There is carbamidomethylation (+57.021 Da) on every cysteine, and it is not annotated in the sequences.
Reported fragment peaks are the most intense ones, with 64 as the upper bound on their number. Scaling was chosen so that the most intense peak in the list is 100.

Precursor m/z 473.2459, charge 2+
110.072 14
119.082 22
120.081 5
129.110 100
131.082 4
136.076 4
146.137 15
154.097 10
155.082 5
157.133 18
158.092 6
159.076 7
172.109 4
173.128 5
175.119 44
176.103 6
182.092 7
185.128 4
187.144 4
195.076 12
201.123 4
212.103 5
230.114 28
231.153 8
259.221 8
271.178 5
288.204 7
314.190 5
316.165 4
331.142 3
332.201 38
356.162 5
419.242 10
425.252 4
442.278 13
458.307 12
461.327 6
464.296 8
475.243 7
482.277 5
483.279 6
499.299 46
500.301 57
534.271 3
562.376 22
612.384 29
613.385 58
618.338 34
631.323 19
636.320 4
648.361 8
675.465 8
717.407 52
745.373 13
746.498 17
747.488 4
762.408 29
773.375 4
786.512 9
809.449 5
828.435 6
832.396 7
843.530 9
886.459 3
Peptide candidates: {"LSNPDLMR": "good"}
Theoretical neutral mass: 944.4750 Da
Share of listed intensity explained: 12%
Cleavages seen: 6 of 7
Measured neutral mass: 944.477 Da
Stretches of unproven order: L6-M7
Identified fragments:
175.12	y1
419.24	y3
534.27	y4
631.32	y5
316.17	y5^2
745.37	y6
832.40	y7
201.12	b2
158.09	y1-NH3
173.13	a2

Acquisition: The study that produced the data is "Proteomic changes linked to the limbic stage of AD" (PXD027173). Material from Homo sapiens was analysed. Sample conditions: material: brain tissue, entorhinal cortex; clinical group: Alzheimer's disease (Braak stage III-IV); extract: NAS-d3 chemical acetylation, unenriched peptides (global proteome and acetylome). Protein cleavage by trypsin. Instrument used: Q Exactive HF. Fragmentation used: HCD.